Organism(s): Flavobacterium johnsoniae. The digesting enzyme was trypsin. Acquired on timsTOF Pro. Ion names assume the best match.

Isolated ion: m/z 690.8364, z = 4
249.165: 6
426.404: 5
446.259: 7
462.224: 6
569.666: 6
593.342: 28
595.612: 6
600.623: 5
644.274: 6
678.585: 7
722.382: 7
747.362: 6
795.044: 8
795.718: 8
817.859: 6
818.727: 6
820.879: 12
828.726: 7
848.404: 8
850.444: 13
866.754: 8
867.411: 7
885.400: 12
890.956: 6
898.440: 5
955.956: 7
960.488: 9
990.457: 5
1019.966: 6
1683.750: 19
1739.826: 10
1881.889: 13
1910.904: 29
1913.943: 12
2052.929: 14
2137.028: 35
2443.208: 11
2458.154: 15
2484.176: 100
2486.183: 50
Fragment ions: 593.342 y5, 722.382 y6 +E, 850.444 y7 +Q, 1739.826 y15, 2137.028 y20, 2484.176 y23 +TDM, 1683.750 b16, 1910.904 b18 +VQ, 960.488 y8-H2O
Candidate: YITDMGGIAVTPSIPEVQQEFASLR and a calcium ion in place of two protons (+37.947 Da), position not fixed by the fragments
Confidence in the match: low, 40%
Measured neutral mass: 2759.316 Da